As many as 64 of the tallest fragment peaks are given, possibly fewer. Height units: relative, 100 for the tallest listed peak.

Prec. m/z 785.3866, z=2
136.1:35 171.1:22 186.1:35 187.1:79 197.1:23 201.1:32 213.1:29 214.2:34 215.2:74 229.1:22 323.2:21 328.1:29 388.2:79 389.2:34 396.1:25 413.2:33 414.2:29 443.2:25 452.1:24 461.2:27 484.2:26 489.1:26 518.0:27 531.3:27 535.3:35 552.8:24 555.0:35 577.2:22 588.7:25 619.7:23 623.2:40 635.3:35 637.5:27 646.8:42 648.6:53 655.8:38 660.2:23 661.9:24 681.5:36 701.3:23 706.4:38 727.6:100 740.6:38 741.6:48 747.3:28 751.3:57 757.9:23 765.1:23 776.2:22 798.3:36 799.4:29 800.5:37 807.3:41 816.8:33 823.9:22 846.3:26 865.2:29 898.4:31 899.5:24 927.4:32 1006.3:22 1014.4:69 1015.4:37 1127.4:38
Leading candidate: DVLDLSEYSSSQVK [0.99]
Modified residues: none | Calculated monoisotopic mass: 1568.7570 Da | Precursor mass error: +1.1 ppm | Cleavages seen: 8 of 13 | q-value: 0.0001 | Protein: Na-Ca exchanger/integrin-beta4 (Tery_0100, Q11A72) | Stretches of unproven order: D1-V2, S11-K14
Annotation:
461.2 → y4
635.3 → y6
798.3 → y7
927.4 → y8
1014.4 → y9
1127.4 → y10
215.2 → b2
328.1 → b3
443.2 → b4
229.1 → y2-NH3
531.3 → y5-NH3
197.1 → b2-H2O
187.1 → a2
776.2 → parent-H2O++
136.1 → imm Y
1015.4 → y9 iso1

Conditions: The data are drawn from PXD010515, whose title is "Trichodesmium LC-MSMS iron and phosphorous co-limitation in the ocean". Organism(s): Trichodesmium erythraeum IMS101. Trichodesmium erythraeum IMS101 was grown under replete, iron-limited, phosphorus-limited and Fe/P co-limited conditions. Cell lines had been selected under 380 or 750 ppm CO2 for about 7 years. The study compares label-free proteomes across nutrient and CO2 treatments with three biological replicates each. Conditions of this sample: strain: IMS101. The proteins were cleaved with trypsin. Analysis was carried out on Orbitrap Fusion. Fragment masses are of low resolution, good to about 0.5 m/z.